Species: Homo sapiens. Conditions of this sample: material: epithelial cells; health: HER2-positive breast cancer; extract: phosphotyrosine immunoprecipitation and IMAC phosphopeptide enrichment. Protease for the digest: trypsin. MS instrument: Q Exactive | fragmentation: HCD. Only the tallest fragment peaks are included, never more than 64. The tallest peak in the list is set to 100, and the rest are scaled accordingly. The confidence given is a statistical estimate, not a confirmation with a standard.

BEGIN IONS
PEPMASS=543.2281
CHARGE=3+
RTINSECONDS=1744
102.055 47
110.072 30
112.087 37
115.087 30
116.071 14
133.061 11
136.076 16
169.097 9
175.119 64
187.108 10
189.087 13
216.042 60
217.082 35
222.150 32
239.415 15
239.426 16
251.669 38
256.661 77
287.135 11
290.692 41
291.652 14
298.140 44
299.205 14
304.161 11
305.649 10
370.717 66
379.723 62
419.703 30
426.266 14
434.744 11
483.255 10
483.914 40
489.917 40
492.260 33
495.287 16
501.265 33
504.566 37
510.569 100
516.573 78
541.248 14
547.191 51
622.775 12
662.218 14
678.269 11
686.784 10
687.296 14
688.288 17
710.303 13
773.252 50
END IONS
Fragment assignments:
m/z 175.12: y1
m/z 304.16: y2
m/z 547.19: y3
m/z 662.22: y4
m/z 222.15: b2^2
m/z 305.65: b3^2
m/z 419.70: b5^2
m/z 541.25: b7^2
m/z 287.14: y2-17
m/z 773.25: y5-17
m/z 426.27: b2-17
m/z 256.66: b3-98^2
m/z 370.72: b5-98^2
m/z 434.74: b6-98^2
m/z 492.26: b7-98^2
m/z 510.57: precursor-98^3
m/z 102.06: imm(E)
m/z 112.09: imm(R-17)
m/z 136.08: imm(Y)
m/z 216.04: imm(Y(ph))
Best match: (tmt)-GRS(ph)IDQDY(ph)ER, probability 99%
Chemical formula: C58[13C]4H101N18[15N]O28P2 | Explained intensity: 51% | Source protein: Tight junction protein 2 (TJP2, Q9UDY2) | Residues: 242-251 | Organism: Homo sapiens